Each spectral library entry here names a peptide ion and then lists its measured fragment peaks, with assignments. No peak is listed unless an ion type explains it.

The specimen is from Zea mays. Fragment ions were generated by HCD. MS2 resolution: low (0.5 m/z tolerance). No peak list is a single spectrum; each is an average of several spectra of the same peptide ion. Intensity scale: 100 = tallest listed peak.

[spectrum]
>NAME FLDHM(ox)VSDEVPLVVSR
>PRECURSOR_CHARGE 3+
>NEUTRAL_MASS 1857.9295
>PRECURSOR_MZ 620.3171
# peak_mz|abundance [%]|Ion
175.11|6.70|y1
233.11|6.96|a2
245.11|9.14|y2-NH3
262.13|5.37|y2
335.67|37.96|y6^2
344.15|4.95|y3-NH3
361.11|10.42|y3
440.82|8.19|y8-H2O^2
460.18|33.13|y4
461.17|7.99|y4 13C
481.09|4.12|b8^2
513.15|6.78|b4
573.21|21.97|y5
574.22|7.96|y5 13C
660.30|5.21|b5
670.38|100.00|y6
671.32|31.47|y6 13C
759.38|9.52|b6
943.40|5.56|b8-H2O
944.28|4.22|b8-H2O 13C
961.29|9.81|b8
962.32|5.22|b8 13C
1090.35|23.29|b9
1091.39|12.07|b9 13C
1189.47|5.84|b10
1190.51|4.21|b10 13C
P(correct): 99%

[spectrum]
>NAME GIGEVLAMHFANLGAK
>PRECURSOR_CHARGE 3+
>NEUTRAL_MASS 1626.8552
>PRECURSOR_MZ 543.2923
# peak_mz|abundance [%]|Ion
130.12|6.22|y1-NH3
143.12|100.00|a2
147.14|11.68|y1
171.18|12.25|b2
218.18|3.40|y2
228.21|5.62|b3
258.17|4.57|y3-NH3
275.24|9.44|y3
339.24|3.70|b4-H2O
357.24|5.35|b4
388.33|4.60|y4
429.44|19.43|y8^2
502.35|7.81|y5
530.48|14.78|y10^2
573.40|15.92|y6
574.42|4.57|y6 13C
587.10|20.34|y11^2
636.72|16.17|y12^2
720.54|27.10|y7
721.50|9.92|y7 13C
729.68|34.86|y14^2
753.43|2.83|b8-H2O
857.56|30.03|y8
858.55|13.51|y8 13C
988.58|18.76|y9
989.60|9.60|y9 13C
1042.60|3.11|y10-NH3
1059.67|21.45|y10
1060.65|12.26|y10 13C
1172.71|7.81|y11
1173.76|4.10|y11 13C
P(correct): 99%

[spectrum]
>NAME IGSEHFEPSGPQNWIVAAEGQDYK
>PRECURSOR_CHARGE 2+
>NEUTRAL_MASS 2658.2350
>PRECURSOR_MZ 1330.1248
# peak_mz|abundance [%]|Ion
147.19|13.49|y1
310.17|26.93|y2
496.30|21.33|a5
524.48|19.57|b5
536.38|11.91|y4-NH3
610.44|39.35|y5
611.38|11.58|y5 13C
643.39|15.71|a6
671.40|56.53|b6
672.42|17.99|b6 13C
739.47|34.96|y6
740.50|13.93|y6 13C
782.45|23.36|b7-H2O
800.52|92.71|b7
801.64|32.60|b7 13C
810.49|29.96|y7
811.50|12.33|y7 13C
863.54|12.90|y8-H2O
881.49|100.00|y8
882.41|43.22|y8 13C
980.68|79.80|y9
981.66|29.81|y9 13C
1041.69|13.69|b10
1093.66|16.71|y10
1094.69|12.59|y10 13C
1279.78|19.11|y11
1380.74|13.38|b13
1566.89|14.97|b14
1567.90|15.50|b14 13C
1679.91|12.76|b15
1779.06|13.66|b16
1859.90|35.25|y17
1860.89|28.85|y17 13C
P(correct): 99%

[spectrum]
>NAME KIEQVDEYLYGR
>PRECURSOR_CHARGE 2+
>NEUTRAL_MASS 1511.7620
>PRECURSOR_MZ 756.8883
# peak_mz|abundance [%]|Ion
343.29|8.78|a3
671.46|31.31|y5
800.47|46.30|y6
1014.55|54.73|y8
1015.59|20.73|y8 13C
1142.60|37.49|y9
1143.66|17.99|y9 13C
1271.66|100.00|y10
1272.67|43.36|y10 13C
1384.81|31.96|y11
1385.74|17.81|y11 13C
P(correct): 99%

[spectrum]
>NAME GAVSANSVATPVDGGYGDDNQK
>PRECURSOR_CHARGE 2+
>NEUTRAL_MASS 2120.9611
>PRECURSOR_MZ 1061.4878
# peak_mz|abundance [%]|Ion
228.21|6.00|b3
287.23|7.29|a4
297.23|9.21|b4-H2O
368.19|8.40|b5-H2O
372.28|5.87|y3-NH3
386.44|8.04|b5
389.28|11.51|y3
483.31|9.53|b6-NH3
500.40|6.58|b6
504.34|17.02|y4
569.34|9.08|b7-H2O
570.32|13.12|b7-NH3
587.43|7.20|b7
669.40|9.94|b8-NH3
676.39|22.20|y6
677.39|8.75|y6 13C
839.49|10.89|y7
896.46|10.98|y8
936.50|6.16|y9-NH3
953.46|47.95|y9
954.50|16.21|y9 13C
1068.53|21.72|y10
1069.56|9.47|y10 13C
1246.66|8.60|y12-H2O
1247.66|14.54|y12-NH3
1264.59|100.00|y12
1265.59|67.87|y12 13C
1365.67|30.40|y13
1366.65|20.61|y13 13C
1418.77|11.16|a16 or y14-H2O
1436.72|43.92|y14
1437.70|26.07|y14 13C
1535.79|6.61|y15
1622.84|6.71|y16
P(correct): 99%